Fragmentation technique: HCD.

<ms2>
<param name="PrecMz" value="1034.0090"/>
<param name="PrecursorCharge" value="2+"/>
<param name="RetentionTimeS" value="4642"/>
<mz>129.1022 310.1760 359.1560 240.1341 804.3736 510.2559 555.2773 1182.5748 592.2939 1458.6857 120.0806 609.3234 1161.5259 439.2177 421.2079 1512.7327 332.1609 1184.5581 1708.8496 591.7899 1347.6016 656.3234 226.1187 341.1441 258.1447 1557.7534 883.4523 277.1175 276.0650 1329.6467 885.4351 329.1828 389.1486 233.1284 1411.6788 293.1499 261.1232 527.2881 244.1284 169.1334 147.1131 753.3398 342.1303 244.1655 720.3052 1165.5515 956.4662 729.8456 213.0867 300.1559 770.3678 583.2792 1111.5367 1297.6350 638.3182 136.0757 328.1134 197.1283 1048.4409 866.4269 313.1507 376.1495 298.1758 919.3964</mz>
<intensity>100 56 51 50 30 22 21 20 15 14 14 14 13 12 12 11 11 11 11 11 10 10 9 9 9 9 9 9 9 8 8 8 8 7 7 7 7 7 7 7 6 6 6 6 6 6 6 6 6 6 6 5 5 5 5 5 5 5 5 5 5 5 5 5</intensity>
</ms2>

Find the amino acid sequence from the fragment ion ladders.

The precursor at m/z 1034.0090 with charge 2+ has a neutral mass of 2066.003 Da.

Start at 19.018 (water plus a proton) and follow the y series from the C-terminus:
y2 310.1760: +291.1582 = a gap, perhaps K + Y
y3 439.2177: +129.0417 = E
y4 510.2559: +71.0382 = A
y5 609.3234: +99.0675 = V
y7 885.4351: +276.1117 = a gap, perhaps E + F
y8 956.4662: +71.0311 = A
y10 1184.5581: +228.0919 = a gap, perhaps D + L/I, or E + V, or M + P, or N + N
y11 1297.6350: +113.0769 = L/I
y12 1411.6788: +114.0438 = N
y13 1512.7327: +101.0539 = T
y15 1708.8496: +196.1169 = a gap, perhaps P + V
Spacing between the final y ion and MH+: 358.16 = an unassigned stretch

b ions, from the N-terminus, starting at a proton (1.007):
b2 244.1284: +243.1211 = a gap, perhaps D + K, or R + S
b3 359.1560: +115.0276 = D
b5 555.2773: +196.1213 = a gap, perhaps P + V
b6 656.3234: +101.0461 = T
b7 770.3678: +114.0444 = N
b8 883.4523: +113.0845 = L/I
b10 1111.5367: +228.0844 = a gap, perhaps M + P, or N + N
b11 1182.5748: +71.0381 = A
b12 1329.6467: +147.0719 = F
b13 1458.6857: +129.0390 = E
b14 1557.7534: +99.0677 = V

Sequence with mass gaps: [gap 243.1211]D[gap 196.1213]TNL[gap 228.0844]AFEVAE[gap 291.1582]. Leu and Ile weigh the same, so both are written L.

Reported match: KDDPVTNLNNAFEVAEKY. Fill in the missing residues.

KD weighs 243.122, for the gap of 243.1211.
PV weighs 196.121, for the gap of 196.1213.
NN weighs 228.086, for the gap of 228.0844.
KY weighs 291.158, for the gap of 291.1582.
Its calculated mass is 2065.996 Da, and the precursor gives 2066.003.

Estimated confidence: 99%
Identified fragments: 310.1760 [y2] | 439.2177 [y3] | 510.2559 [y4] | 609.3234 [y5] | 885.4351 [y7] | 956.4662 [y8] | 1184.5581 [y10] | 1297.6350 [y11] | 1411.6788 [y12] | 1512.7327 [y13] | 1708.8496 [y15] | 244.1284 [b2] | 359.1560 [b3] | 555.2773 [b5] | 656.3234 [b6] | 770.3678 [b7] | 883.4523 [b8] | 1111.5367 [b10] | 1182.5748 [b11] | 591.7899 [b11++] | 1329.6467 [b12] | 1458.6857 [b13] | 729.8456 [b13++] | 1557.7534 [b14] | 293.1499 [y2-NH3] | 421.2079 [y3-H2O] | 592.2939 [y5-NH3] | 226.1187 [b2-H2O] | 341.1441 [b3-H2O] | 342.1303 [b3-NH3] | 638.3182 [b6-H2O] | 753.3398 [b7-NH3] | 866.4269 [b8-NH3] | 1165.5515 [b11-NH3] | 583.2792 [b11-NH3++] | 169.1334 [internal PV-CO] | 197.1283 [internal PV] | 213.0867 [internal DP] | 240.1341 [internal EK-H2O] | 258.1447 [internal EK] | 277.1175 [internal FE] | 298.1758 [internal PVT] | 300.1559 [internal EVA] | 328.1134 [internal DDP] | 329.1828 [internal TNL] | 120.0806 [Imm-F] | 136.0757 [Imm-Y]